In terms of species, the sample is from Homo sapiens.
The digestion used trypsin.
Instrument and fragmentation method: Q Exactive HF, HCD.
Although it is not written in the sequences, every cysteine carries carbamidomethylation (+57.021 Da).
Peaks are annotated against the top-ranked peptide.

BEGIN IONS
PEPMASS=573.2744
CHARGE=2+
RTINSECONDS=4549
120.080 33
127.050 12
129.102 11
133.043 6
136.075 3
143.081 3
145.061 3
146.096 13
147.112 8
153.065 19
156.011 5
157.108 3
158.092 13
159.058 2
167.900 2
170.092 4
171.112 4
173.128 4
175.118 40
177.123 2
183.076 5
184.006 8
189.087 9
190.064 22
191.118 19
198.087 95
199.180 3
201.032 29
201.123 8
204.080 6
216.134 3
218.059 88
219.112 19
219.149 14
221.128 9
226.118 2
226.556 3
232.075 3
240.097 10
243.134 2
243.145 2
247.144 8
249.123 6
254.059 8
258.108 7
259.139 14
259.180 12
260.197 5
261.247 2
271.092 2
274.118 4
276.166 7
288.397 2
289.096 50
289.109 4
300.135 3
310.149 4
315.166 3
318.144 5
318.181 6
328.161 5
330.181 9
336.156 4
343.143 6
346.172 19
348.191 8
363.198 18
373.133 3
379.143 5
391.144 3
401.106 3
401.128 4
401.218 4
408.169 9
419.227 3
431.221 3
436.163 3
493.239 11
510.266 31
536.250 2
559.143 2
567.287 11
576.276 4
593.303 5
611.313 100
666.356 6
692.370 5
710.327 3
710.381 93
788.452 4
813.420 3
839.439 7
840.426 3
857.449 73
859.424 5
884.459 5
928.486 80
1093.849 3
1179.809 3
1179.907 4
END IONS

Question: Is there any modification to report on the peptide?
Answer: Negative.

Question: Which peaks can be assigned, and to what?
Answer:
y1+ +R	175.12
y2+ +T	276.17
y3+ +S	363.20
y4+ +F	510.27
y5+ +T	611.31
y6+ +V	710.38
y7+ +F	857.45
y8+ +A	928.49
b2+ +GC	218.06
b3+ +A	289.10
b4+ +F	436.16
y1-H2O+	157.11
y1-NH3+	158.09
y2-NH3+	259.14
y3-NH3+	346.17
y4-NH3+	493.24
y5-H2O+	593.30
y6-H2O+	692.37
y7-H2O+	839.44
y7-NH3+	840.43
y9-NH3++	536.25
a2+	190.06
a4+	408.17
internal VT-CO	173.13
internal ST	189.09
internal AF-CO	191.12
internal VT	201.12
internal CA-CO	204.08
internal AF	219.11
internal FV-CO	219.15
internal TF-CO	221.13
internal CA	232.08
internal FV	247.14
internal TF	249.12
internal TFS-H2O	318.14
internal AFV	318.18
internal FVT-H2O	330.18
internal TFS	336.16
internal FVT	348.19
internal CAF	379.14
internal AFVT	419.23
immonium F	120.08
immonium C(cam)	133.04

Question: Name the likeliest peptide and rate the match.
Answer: GCAFVTFSTR
Probability: 99%

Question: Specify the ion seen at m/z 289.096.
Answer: The annotation at m/z 289.096 is b3+, which stands for the first 3 residues (GCA), charge 1+.